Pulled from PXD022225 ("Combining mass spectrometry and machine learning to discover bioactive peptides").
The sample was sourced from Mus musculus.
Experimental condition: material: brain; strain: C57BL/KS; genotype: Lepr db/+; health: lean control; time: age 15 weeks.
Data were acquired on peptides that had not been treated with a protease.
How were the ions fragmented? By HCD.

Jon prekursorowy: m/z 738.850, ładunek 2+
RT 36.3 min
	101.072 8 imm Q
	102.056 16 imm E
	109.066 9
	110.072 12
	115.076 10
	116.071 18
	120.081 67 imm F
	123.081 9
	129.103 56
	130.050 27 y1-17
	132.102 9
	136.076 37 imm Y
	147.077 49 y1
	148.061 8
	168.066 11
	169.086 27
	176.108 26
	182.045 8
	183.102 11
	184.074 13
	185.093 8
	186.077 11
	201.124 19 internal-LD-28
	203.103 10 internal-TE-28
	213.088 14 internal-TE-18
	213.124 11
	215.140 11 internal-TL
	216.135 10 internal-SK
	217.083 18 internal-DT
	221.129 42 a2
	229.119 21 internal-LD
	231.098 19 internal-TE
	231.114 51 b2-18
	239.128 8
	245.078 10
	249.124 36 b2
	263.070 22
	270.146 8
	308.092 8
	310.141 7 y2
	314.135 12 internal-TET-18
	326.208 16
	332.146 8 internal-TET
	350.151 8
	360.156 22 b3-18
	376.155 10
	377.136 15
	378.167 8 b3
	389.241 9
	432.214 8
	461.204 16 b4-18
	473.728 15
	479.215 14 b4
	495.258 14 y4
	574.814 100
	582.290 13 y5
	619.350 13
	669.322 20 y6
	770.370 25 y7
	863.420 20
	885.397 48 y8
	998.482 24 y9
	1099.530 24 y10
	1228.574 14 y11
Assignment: FTETLDTSSKGYQ, probability 0.99
PTMs: none | Molecular formula: C64H97N15O25 | Backbone bonds with an ion: 10 of 12 | Protein: Synaptogyrin-3 (Syngr3, Q8R191) | Protein's organism: Mus musculus | Observed mass: 1475.685 Da | Order taken from the database: F1-T2, K10-G11